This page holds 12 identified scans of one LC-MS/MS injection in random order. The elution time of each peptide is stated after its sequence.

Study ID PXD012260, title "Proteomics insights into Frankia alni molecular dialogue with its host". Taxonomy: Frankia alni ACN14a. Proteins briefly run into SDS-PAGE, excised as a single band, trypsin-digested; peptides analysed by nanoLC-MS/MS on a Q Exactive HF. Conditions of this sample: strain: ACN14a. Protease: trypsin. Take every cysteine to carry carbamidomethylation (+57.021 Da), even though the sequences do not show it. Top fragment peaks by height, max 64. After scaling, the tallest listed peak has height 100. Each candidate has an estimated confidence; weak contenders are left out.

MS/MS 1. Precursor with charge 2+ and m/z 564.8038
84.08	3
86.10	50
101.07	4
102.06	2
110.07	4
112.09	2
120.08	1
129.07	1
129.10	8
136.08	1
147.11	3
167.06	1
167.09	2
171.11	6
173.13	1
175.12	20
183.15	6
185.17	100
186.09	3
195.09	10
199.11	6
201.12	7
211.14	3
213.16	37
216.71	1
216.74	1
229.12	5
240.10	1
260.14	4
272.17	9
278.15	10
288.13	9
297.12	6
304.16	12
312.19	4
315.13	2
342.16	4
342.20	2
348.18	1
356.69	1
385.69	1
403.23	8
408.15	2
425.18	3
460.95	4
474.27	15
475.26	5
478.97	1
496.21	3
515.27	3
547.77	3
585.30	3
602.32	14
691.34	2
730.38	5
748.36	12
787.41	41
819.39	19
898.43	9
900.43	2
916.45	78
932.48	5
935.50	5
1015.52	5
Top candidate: LVEGQQAVER, 99%
Ions assigned: y1 (175.12), y2 (304.16), y3 (403.23), y4 (474.27), y5 (602.32), y6 (730.38), y7 (787.41), y8 (916.45), y9 (1015.52), b2 (213.16), b3 (342.20), y5-17 (585.30), y6-18^2+ (356.69), y7-17^2+ (385.69), y8-18 (898.43), a2 (185.17), int(AV) (171.11), int(GQ) (186.09), int(VE-28) (201.12), int(VE) (229.12), int(EGQ-18) (297.12), int(EGQ) (315.13), imm. L/I (86.10), imm. Q (101.07), imm. E (102.06), imm. R-17 (112.09)
Probably mixed in: TPIAGTDAAASR [z=2] - b2 (199.11), b3 (312.19), y5 (475.26), y7 (691.34), y8 (748.36), y9 (819.39), y10 (932.48)
Retention time: 18.8 min

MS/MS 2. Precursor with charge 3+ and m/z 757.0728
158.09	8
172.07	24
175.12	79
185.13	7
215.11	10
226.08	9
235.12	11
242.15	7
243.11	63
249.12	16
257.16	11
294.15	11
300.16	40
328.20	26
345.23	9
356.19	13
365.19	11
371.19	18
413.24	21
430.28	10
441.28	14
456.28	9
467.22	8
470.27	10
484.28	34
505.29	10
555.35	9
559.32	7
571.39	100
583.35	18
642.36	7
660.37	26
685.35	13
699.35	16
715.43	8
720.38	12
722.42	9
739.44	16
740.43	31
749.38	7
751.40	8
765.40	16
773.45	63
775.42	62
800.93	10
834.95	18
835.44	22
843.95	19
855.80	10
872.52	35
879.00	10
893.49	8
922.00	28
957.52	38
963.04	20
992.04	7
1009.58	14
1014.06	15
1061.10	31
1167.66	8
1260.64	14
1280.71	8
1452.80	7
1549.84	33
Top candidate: NGALAGVHPGDLSAHVLTELAAR, 99%
Ions assigned: y1 (175.12), y4 (430.28), y5 (559.32), y6 (660.37), y7 (773.45), y8 (872.52), y9 (1009.58), y9^2+ (505.29), y11 (1167.66), y15 (1549.84), y15^2+ (775.42), y16^2+ (843.95), y17^2+ (893.49), y18^2+ (922.00), y19^2+ (957.52), y20^2+ (1014.06), b2 (172.07), b3 (243.11), b4 (356.19), b8 (720.38), b14 (1260.64), b15^2+ (699.35), y1-17 (158.09), y6-18 (642.36), y16-18^2+ (834.95), y16-17^2+ (835.44), b3-17 (226.08), b6-17 (467.22), a3 (215.11), a4 (328.20), precursor-17^3+ (751.40), int(AL) (185.13), int(HP) (235.12), int(GAL) (242.15), int(GVH) (294.15), int(AGVH) (365.19)
Retention time: 51.8 min

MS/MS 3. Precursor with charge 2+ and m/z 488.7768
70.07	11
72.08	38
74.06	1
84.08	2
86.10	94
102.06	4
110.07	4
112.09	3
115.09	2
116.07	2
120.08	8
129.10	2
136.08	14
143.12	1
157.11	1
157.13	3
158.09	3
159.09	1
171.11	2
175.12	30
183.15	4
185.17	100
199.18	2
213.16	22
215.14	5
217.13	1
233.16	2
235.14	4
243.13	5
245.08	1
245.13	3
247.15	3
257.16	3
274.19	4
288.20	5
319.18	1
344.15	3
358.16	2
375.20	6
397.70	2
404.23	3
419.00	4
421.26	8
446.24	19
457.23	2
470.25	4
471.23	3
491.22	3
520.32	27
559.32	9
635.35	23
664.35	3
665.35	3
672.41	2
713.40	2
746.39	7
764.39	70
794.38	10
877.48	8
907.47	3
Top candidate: VIEDVFVR, 99%
Ions assigned: y1 (175.12), y2 (274.19), y3 (421.26), y4 (520.32), y5 (635.35), y6 (764.39), y7 (877.48), b2 (213.16), b4 (457.23), y1-18 (157.11), y1-17 (158.09), y2-17 (257.16), y3-17 (404.23), y6-18 (746.39), a2 (185.17), int(IE-28) (215.14), int(IE) (243.13), int(ED) (245.08), int(VF) (247.15), int(EDV) (344.15), int(IED) (358.16), int(EDVF) (491.22), imm. V (72.08), imm. L/I (86.10), imm. E (102.06), imm. R-17 (112.09), imm. F (120.08)
Probably mixed in: YTRPFELLAAER [z=3] - y3 (375.20), y4 (446.24), y5 (559.32), b6 (794.38), b7 (907.47)
Retention time: 43.2 min

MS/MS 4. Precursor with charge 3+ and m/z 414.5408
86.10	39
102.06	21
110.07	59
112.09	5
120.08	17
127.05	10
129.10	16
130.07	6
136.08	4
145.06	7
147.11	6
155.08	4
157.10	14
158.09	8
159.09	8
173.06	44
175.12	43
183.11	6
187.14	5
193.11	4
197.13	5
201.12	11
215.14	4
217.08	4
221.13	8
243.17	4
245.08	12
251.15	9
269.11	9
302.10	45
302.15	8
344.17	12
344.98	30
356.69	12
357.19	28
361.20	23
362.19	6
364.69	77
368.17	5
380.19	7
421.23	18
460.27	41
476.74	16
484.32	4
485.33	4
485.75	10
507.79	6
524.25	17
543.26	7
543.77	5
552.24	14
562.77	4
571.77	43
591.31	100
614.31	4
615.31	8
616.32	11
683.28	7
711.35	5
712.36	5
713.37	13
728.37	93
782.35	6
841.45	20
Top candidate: VGDELHMVWR, 99%
Ions assigned: y1 (175.12), y2 (361.20), y3 (460.27), y4 (591.31), y5 (728.37), y5^2+ (364.69), y6 (841.45), y6^2+ (421.23), y7^2+ (485.75), b2 (157.10), b7 (782.35), y1-17 (158.09), y2-17 (344.17), y5-17 (711.35), y7-18^2+ (476.74), y9-18^2+ (562.77), a2 (129.10), int(GD-28) (145.06), int(GD) (173.06), int(DE-28) (217.08), int(DE) (245.08), int(LH) (251.15), int(HM) (269.11), int(GDE) (302.10), int(HMV) (368.17), int(ELH) (380.19), imm. L/I (86.10), imm. E (102.06), imm. H (110.07), imm. R-17 (112.09), imm. W (159.09)
Retention time: 41.8 min

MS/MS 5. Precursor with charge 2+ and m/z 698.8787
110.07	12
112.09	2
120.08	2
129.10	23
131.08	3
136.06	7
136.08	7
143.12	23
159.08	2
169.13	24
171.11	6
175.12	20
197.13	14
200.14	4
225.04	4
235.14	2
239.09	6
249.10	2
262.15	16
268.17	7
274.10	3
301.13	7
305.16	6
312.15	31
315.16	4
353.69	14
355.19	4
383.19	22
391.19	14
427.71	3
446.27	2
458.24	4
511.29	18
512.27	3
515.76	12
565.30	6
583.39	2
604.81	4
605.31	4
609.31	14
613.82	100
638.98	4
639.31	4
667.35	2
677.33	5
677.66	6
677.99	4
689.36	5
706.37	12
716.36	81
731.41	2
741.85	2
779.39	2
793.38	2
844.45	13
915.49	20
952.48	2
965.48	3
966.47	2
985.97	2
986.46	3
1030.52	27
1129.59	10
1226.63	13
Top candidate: GIPVDAKPLDESR, 99%
Ions assigned: y1 (175.12), y2 (262.15), y3 (391.19), y6 (716.36), y7 (844.45), y8 (915.49), y8^2+ (458.24), y9 (1030.52), y9^2+ (515.76), y10 (1129.59), y10^2+ (565.30), y11 (1226.63), y11^2+ (613.82), b2 (171.11), b3 (268.17), b9^2+ (446.27), y11-18^2+ (604.81), y11-17^2+ (605.31), a2 (143.12), int(PV-28) (169.13), int(PV) (197.13), int(AK) (200.14), int(PVD) (312.15), int(DAK) (315.16), int(PVDA) (383.19), int(PVDAK) (511.29), imm. R-17 (112.09)
Retention time: 30.1 min

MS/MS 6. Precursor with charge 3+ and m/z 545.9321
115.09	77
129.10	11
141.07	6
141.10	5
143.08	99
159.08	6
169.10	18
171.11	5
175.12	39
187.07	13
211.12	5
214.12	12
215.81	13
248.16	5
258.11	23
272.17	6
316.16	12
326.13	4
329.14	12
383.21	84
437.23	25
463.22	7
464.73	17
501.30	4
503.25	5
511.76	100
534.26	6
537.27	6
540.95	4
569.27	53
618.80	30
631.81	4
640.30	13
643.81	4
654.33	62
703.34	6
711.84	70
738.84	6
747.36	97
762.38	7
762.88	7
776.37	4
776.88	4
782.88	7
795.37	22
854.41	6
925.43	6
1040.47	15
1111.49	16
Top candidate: AAADAVDARPEADHAR, 99%
Ions assigned: y1 (175.12), y3 (383.21), y5 (569.27), y7 (795.37), y9^2+ (511.76), y11^2+ (618.80), y12^2+ (654.33), y13^2+ (711.84), y14^2+ (747.36), y15^2+ (782.88), b2 (143.08), b3 (214.12), b4 (329.14), b11^2+ (534.26), y14-17^2+ (738.84), a2 (115.09), int(AD-28) (159.08), int(AV) (171.11), int(AD) (187.07), int(AAD) (258.11)
Retention time: 13.2 min

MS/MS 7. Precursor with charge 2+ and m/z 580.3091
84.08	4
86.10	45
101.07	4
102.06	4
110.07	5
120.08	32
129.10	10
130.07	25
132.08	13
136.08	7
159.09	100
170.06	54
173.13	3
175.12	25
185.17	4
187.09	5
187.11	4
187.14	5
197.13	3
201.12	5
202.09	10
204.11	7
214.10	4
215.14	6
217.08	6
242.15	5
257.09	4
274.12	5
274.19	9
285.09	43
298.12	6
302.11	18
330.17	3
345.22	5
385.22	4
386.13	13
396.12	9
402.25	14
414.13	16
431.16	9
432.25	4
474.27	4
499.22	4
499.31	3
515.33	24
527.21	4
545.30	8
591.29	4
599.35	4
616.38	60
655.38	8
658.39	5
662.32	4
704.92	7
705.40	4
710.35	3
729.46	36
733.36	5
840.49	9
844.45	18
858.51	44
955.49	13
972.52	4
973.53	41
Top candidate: WDELTLQVR, 99%
Ions assigned: y1 (175.12), y2 (274.19), y3 (402.25), y4 (515.33), y5 (616.38), y6 (729.46), y7 (858.51), y8 (973.53), b2 (302.11), b3 (431.16), y3-17 (385.22), y5-17 (599.35), y7-18 (840.49), a2 (274.12), int(LT-28) (187.14), int(LT-18) (197.13), int(LT) (215.14), int(LQ) (242.15), imm. L/I (86.10), imm. Q (101.07), imm. E (102.06), imm. W (159.09)
Retention time: 49.1 min

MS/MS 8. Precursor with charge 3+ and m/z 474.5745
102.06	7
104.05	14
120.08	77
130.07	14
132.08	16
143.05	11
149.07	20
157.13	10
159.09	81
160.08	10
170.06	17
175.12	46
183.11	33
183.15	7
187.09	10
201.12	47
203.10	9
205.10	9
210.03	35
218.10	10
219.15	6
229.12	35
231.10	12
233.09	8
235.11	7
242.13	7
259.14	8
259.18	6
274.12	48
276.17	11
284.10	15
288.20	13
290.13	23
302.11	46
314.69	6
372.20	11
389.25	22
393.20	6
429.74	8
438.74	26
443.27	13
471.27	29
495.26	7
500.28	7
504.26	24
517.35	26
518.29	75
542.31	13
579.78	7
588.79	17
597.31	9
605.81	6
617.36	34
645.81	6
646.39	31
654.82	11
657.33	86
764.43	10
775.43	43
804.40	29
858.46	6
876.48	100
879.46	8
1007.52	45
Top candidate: LDWMTEETKLR, 99%
Ions assigned: y1 (175.12), y2 (288.20), y4 (517.35), y4^2+ (259.18), y5 (646.39), y6 (775.43), y7 (876.48), y7^2+ (438.74), y8 (1007.52), y8^2+ (504.26), y9^2+ (597.31), y10^2+ (654.82), b2 (229.12), y5-18^2+ (314.69), y7-18^2+ (429.74), y8-18^2+ (495.26), y9-17^2+ (588.79), y10-18^2+ (645.81), a2 (201.12), int(TE-28) (203.10), int(MT-28) (205.10), int(TE) (231.10), int(MT) (233.09), int(DW-28) (274.12), int(DW) (302.11), imm. E (102.06), imm. M (104.05), imm. W (159.09)
Probably mixed in: RGASVADFVEITR [z=3] - y2 (276.17), y3 (389.25), b5 (471.27), y4 (518.29), b6 (542.31), y5 (617.36), b7 (657.33), y6 (764.43), b8 (804.40), y7 (879.46)
Retention time: 42.7 min

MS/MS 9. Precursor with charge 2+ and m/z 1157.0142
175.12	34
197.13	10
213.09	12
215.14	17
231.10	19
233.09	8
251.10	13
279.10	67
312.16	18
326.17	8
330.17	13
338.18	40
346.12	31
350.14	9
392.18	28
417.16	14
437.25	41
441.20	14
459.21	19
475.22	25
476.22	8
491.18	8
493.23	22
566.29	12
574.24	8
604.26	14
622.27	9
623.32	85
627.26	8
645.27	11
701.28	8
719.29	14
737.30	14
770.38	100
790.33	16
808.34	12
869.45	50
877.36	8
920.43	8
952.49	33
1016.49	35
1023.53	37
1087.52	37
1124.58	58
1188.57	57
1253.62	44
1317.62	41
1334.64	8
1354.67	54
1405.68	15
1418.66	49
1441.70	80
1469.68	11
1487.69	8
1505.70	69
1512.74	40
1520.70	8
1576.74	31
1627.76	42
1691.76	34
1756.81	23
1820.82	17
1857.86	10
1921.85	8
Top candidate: YDLTEDASTETAM[Oxidation]VFGEVYR, 99%
Ions assigned: y1 (175.12), y2 (338.18), y3 (437.25), y4 (566.29), y5 (623.32), y6 (770.38), y7 (869.45), y8 (1016.49), y9 (1087.52), y10 (1188.57), y11 (1317.62), y12 (1418.66), y13 (1505.70), y14 (1576.74), y15 (1691.76), y16 (1820.82), y17 (1921.85), b2 (279.10), b3 (392.18), b4 (493.23), b5 (622.27), b6 (737.30), b7 (808.34), y8-64 (952.49), y9-64 (1023.53), y10-64 (1124.58), y11-64 (1253.62), y12-64 (1354.67), y13-64 (1441.70), y13-18 (1487.69), y14-64 (1512.74), y15-64 (1627.76), y16-64 (1756.81), y17-64 (1857.86), b4-18 (475.22), b5-18 (604.26), b6-18 (719.29), b7-18 (790.33), b8-18 (877.36), a2 (251.10), int(LT-18) (197.13), int(TE-18) (213.09), int(LT) (215.14), int(TE) (231.10), int(DLT-18) (312.16), int(DLT) (330.17), int(TED) (346.12), int(TEDA) (417.16), int(DLTE) (459.21)
Retention time: 56.6 min

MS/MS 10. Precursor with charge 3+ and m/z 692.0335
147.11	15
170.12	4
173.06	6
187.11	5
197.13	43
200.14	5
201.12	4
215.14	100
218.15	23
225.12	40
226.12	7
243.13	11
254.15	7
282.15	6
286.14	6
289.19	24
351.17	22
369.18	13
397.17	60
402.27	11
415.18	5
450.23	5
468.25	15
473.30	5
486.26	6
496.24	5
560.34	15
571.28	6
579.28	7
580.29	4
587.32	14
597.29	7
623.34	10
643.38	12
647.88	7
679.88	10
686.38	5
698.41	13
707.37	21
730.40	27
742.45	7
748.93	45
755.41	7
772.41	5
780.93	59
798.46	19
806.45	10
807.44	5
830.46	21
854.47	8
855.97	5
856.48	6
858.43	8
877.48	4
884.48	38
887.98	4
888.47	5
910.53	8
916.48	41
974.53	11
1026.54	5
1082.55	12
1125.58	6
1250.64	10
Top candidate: ELGDVTTLRDPAVM[Oxidation]SALAAK, 99%
Ions assigned: y1 (147.11), y2 (218.15), y3 (289.19), y4 (402.27), y5 (473.30), y6 (560.34), y7 (707.37), y8 (806.45), y9 (877.48), y10 (974.53), y12^2+ (623.34), y13^2+ (679.88), y14^2+ (730.40), y15^2+ (780.93), y16^2+ (830.46), y17^2+ (887.98), y18^2+ (916.48), b2 (243.13), b4 (415.18), y2-18 (200.14), y2-17 (201.12), y7-64 (643.38), y8-64 (742.45), y10-64 (910.53), y13-64^2+ (647.88), y14-64^2+ (698.41), y15-64^2+ (748.93), y15-17^2+ (772.41), y16-64^2+ (798.46), y17-64^2+ (855.97), y18-64^2+ (884.48), b2-18 (225.12), b3-18 (282.15), b4-18 (397.17), b5-18 (496.24), b6-18 (597.29), b10-18 (1082.55), b12-18 (1250.64), a2 (215.14), int(GD) (173.06), int(LGD) (286.14), int(TLRD) (486.26), y17^2+ 13C (888.47)
Retention time: 46.3 min

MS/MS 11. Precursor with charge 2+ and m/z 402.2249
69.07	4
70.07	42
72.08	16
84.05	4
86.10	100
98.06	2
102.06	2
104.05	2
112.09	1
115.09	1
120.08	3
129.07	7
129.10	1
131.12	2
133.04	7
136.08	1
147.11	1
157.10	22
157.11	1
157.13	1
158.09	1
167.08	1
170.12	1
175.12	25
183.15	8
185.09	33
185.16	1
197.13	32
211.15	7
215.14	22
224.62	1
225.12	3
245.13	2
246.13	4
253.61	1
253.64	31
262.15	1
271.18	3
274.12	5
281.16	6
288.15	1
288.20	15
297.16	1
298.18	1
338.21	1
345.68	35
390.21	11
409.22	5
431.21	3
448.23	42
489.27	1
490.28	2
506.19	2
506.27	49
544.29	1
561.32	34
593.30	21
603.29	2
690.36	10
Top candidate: IPSPFSR, 99%
Ions assigned: y1 (175.12), y2 (262.15), y3 (409.22), y4 (506.27), y4^2+ (253.64), y5 (593.30), y5^2+ (297.16), y6 (690.36), y6^2+ (345.68), b2 (211.15), b3 (298.18), y1-18 (157.11), y1-17 (158.09), y2-17 (245.13), y5-18^2+ (288.15), a2 (183.15), int(PS-28) (157.10), int(PS-18) (167.08), int(PS) (185.09), imm. P (70.07), imm. L/I (86.10), imm. R-17 (112.09), imm. F (120.08)
Retention time: 36.0 min

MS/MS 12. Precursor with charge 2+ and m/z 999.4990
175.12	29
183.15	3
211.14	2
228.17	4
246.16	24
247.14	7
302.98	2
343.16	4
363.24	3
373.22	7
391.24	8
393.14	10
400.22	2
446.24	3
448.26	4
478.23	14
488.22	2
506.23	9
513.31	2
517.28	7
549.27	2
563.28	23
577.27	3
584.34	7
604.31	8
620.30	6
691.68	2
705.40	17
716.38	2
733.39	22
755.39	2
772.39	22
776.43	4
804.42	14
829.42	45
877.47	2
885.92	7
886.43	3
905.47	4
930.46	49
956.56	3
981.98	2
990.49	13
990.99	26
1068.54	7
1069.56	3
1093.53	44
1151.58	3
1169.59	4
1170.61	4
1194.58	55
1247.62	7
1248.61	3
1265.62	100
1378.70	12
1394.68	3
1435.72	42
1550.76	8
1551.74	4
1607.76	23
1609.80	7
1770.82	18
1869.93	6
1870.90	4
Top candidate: KVYGDGIATYTGPASAAEAR, 98%
Ions assigned: y1 (175.12), y2 (246.16), y4 (446.24), y5 (517.28), y6 (604.31), y8 (772.39), y9 (829.42), y10 (930.46), y11 (1093.53), y12 (1194.58), y13 (1265.62), y14 (1378.70), y15 (1435.72), y16 (1550.76), y17 (1607.76), y18 (1770.82), y18^2+ (885.92), b2 (228.17), b3 (391.24), b4 (448.26), b5 (563.28), b6 (620.30), b7 (733.39), b8 (804.42), b9 (905.47), b10 (1068.54), b11 (1169.59), b14 (1394.68), y13-18 (1247.62), y13-17 (1248.61), b2-17 (211.14), b3-18 (373.22), b11-18 (1151.58), a3 (363.24), a7 (705.40), a8 (776.43), precursor-18^2+ (990.49), precursor-17^2+ (990.99), int(GDGI) (343.16), int(YGDG) (393.14)
Retention time: 33.2 min